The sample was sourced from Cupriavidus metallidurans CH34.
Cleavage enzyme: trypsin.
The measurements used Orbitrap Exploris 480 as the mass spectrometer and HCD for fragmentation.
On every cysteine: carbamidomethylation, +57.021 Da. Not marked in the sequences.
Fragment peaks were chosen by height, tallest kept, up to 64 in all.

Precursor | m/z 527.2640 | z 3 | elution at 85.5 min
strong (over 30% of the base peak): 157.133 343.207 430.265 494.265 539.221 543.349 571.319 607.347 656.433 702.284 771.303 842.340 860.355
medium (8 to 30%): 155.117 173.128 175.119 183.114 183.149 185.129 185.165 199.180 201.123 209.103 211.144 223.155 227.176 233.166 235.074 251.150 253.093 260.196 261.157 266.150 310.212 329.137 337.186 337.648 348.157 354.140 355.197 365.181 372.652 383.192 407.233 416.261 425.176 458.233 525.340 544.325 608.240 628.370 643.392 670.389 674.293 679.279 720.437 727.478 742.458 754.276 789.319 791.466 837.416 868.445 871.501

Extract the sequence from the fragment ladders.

Precursor m/z 527.2640, charge 3+, neutral mass 1578.770 Da.

y ions in order from the C-terminus, measured from water plus a proton (19.018):
y2 260.196: +241.178 = maybe K + L/I; order not shown
y3 407.233: +147.037 = M(+15.99)
y4 494.265: +87.032 = S
y5 607.347: +113.082 = L/I
y6 720.437: +113.090 = L/I
y7 791.466: +71.029 = A
Remainder from the last y ion to MH+: 788.31 = a gap, not read here

b ladder, read from the N-terminal end, beginning with a proton (1.007):
b(n) 354.140: +353.133 = a gap, not read here
b(n) 425.176: +71.036 = A
b(n) 539.221: +114.045 = N
b(n) 702.284: +163.063 = Y
b(n) 789.319: +87.035 = S
b(n) 860.355: +71.036 = A

These steps get as far as <gap 353.133>ANYSALLSM(+15.99)<gap 241.178>, leaving the gaps open. Any L could be I.

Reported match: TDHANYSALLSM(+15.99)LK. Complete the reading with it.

Gap 353.133 -> TDH (353.134)
Gap 241.178 -> LK (241.179)
Calculated mass 1578.771 Da; observed 1578.770 Da.

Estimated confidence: almost certain
Peak identities:
260.20  y2
407.23  y3
494.27  y4
607.35  y5
720.44  y6
791.47  y7
354.14  b3
425.18  b4
539.22  b5
702.28  b6
789.32  b7
860.36  b8
430.27  y4-64
543.35  y5-64
656.43  y6-64
771.30  b7-18
842.34  b8-18
674.29  a6
348.16  int. LSM(+15.99)
Likely also present: HIDQITEVVQQIR (3+, m/z 526.96): y1 175.12, b2 251.15, y3 416.26, y4 544.33, y5 643.39, y6 742.46, b7 837.42, y7 871.50